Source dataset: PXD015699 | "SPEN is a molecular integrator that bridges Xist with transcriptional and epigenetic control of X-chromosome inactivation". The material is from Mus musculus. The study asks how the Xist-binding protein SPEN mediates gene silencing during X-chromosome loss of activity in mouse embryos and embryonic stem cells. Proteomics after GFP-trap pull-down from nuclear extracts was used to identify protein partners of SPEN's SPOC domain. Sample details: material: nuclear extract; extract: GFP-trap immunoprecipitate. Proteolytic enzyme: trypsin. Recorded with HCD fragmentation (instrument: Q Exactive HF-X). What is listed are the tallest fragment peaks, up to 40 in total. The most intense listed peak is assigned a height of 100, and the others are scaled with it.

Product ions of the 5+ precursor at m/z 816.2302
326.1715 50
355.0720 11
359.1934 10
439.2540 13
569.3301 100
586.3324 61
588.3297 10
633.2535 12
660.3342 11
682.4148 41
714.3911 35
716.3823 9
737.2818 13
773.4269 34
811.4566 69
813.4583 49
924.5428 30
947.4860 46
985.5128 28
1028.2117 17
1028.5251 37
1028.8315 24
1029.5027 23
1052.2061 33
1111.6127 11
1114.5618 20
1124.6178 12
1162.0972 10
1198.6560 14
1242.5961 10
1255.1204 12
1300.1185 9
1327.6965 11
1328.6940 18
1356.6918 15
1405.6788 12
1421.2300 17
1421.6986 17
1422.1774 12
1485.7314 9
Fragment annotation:
  359.1934 y3 +DPK
  569.3301 y5 +PI
  682.4148 y6 +L
  811.4566 y7 +E
  924.5428 y8 +I
  1124.6178 y10 +EA
  1327.6965 b23(2+)
  947.4860 b25(3+) +GE
  326.1715 int. PID
  439.2540 int. LPID
Peptide call: KIFVGGLNPEATEEKIREYFGQFGEIEAIELPIDPK
Assignment confidence: probable, 90%
Modified residues: none
Error: -0.0 ppm
Backbone bonds with an ion: 8 of 35
Source protein: Heterogeneous nuclear ribonucleoprotein A/B (Hnrnpab, Q99020)
Protein positions: 160-195
Order not shown by the fragments: K1-F23, G24-E25, E27-A28, P32-I33, D34-K36